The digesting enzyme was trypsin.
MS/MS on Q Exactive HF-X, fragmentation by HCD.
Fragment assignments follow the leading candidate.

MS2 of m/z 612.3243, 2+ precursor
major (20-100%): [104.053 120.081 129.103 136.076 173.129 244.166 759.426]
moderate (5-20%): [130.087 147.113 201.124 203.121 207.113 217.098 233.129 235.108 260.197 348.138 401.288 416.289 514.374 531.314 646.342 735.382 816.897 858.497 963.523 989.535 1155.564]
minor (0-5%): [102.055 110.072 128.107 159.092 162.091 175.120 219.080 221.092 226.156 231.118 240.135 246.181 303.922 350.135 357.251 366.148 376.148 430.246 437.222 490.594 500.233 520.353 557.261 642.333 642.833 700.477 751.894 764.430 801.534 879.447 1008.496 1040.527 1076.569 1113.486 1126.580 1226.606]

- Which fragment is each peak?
  147.11: y1 +K, 246.18: y2 +V, 416.29: y4 +GI, 531.31: y5 +N[+0.9840], 646.34: y6 +D, 759.43: y7 +I, 858.50: y8 +V, 989.54: y9 +M, 1076.57: y10 +S, 235.11: b2 +FS, 366.15: b3 +M, 129.10: y1-18, 130.09: y1-17, 217.10: b2-18, 348.14: b3-18, 207.11: a2, 104.05: immonium M, 120.08: immonium F

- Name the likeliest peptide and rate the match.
  * FSMVIDN[+0.9840]GIVK [0.99]